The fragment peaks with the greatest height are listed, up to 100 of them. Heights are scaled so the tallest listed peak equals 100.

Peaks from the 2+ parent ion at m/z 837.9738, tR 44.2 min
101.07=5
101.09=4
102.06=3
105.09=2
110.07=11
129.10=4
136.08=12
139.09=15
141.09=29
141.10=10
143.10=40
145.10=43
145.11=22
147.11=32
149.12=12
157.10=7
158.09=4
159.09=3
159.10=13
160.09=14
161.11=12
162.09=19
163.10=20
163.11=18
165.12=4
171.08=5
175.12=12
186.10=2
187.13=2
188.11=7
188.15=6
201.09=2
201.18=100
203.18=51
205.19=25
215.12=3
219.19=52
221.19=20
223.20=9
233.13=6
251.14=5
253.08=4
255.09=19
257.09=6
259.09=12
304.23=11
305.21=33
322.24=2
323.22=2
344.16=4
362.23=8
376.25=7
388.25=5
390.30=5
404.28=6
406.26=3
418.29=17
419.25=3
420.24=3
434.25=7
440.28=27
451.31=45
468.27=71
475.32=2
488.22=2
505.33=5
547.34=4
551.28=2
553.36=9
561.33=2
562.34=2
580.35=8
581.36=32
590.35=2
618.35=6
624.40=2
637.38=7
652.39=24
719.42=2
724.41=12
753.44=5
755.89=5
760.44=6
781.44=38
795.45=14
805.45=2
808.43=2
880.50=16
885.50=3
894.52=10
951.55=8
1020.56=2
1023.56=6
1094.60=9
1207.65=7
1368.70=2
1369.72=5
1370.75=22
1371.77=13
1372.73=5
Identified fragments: y1 +K[iTRAQ8plex] (451.31); y2 +E (580.35); y3 +G (637.38); y4 +S (724.41); y5 +A (795.45); y6 +V (894.52); y7 +E (1023.56); y8 +A (1094.60); b1 +[iTRAQ8plex]-Y (468.27); b2 +L (581.36); b3 +A (652.39); b4 +E (781.44); b5 +V (880.50); b6 +A (951.55); y2-H2O (562.34); b7-H2O (1020.56); a1 (440.28); a2 (553.36); a3 (624.40); a4 (753.44); imm(E) (102.06); imm(Y) (136.08); whole tag (305.21)
Proposed peptides:
- [iTRAQ8plex]-YLAEVASGEK[iTRAQ8plex] - 99%
Molecular formula: C61[13C]14H123N17[15N]2O23
Error: -7.1 ppm
Matched intensity: 31%
Backbone bonds with an ion: 9 of 9
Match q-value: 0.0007
Measured neutral mass: 1673.933 Da

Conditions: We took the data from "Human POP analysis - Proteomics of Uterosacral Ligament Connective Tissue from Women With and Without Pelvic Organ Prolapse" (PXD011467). Biological source: Homo sapiens. The sample: material: uterosacral ligament connective tissue. For digestion, trypsin was used. These spectra were measured on Q Exactive.